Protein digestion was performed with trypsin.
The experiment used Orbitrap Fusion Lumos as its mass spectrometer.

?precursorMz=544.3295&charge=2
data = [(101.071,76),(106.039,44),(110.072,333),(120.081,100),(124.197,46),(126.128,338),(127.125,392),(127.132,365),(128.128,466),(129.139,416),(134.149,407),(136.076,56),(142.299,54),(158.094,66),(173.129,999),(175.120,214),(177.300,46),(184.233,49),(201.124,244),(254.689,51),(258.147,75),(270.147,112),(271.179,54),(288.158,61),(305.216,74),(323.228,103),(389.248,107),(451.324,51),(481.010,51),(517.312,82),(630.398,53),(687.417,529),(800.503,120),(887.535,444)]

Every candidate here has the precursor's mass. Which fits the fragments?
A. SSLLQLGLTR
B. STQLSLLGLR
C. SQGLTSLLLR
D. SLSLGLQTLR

Answer: D (SLSLGLQTLR). The b and y ion matches total 5 for A, 1 for B, 1 for C and 9 for D.

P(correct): 99%
Annotation:
ion	m/z
y1	175.12
y3	389.25
y4	517.31
y5	630.40
y6	687.42
y7	800.50
y8	887.54
b2	201.12
b3	288.16
y1-NH3	158.09
y2-NH3	271.18
b3-H2O	270.15
a2	173.13
SLG internal	258.15
Q immonium	101.07